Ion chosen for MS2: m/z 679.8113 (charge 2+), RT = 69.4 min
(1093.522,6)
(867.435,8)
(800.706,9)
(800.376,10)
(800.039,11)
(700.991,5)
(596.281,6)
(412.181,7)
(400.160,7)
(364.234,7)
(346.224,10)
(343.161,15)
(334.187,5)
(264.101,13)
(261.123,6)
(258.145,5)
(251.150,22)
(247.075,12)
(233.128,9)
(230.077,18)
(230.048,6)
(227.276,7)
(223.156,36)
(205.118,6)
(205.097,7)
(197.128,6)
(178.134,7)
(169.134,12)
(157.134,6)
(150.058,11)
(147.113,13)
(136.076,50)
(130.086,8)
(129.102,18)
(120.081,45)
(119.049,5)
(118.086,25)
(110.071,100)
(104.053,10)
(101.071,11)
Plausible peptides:
1) NDLSYAGNFLNM	60%
2) something else	40%
Neutral mass: 1357.608 Da
What each peak is: immonium M = 104.053 | immonium F = 120.081 | immonium Y = 136.076 | y1 = 150.058 | b2 = 230.077 | y2-17 = 247.075 | y2 = 264.101 | b3 = 343.161 | b4-18 = 412.181

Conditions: Digested with trypsin. Dissociation method: HCD.